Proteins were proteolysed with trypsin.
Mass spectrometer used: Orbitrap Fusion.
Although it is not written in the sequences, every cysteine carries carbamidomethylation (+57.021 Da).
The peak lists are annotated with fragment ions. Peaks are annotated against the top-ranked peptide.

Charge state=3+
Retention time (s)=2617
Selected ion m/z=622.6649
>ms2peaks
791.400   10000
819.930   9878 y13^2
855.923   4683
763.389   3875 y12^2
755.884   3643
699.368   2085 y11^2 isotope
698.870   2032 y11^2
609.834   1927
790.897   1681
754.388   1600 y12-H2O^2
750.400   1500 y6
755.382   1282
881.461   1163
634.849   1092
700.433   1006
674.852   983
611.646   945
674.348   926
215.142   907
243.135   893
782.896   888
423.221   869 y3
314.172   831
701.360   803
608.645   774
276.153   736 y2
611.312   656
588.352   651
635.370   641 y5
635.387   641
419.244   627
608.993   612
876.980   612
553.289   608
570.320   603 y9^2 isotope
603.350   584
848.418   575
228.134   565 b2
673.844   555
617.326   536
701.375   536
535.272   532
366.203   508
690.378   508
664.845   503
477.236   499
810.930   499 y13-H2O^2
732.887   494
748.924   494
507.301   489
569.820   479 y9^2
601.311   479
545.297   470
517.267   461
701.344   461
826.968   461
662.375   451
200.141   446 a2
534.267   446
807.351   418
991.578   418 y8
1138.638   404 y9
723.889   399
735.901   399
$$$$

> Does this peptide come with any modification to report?
Negative.

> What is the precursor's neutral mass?
(m/z − 1.00728) × 3 = 1864.973 Da.

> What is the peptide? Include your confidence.
1) NILEEEFIKDLVFEK	99%

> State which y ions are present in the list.
y2, y3, y5, y6, y8, y9, y11, y12 and y13.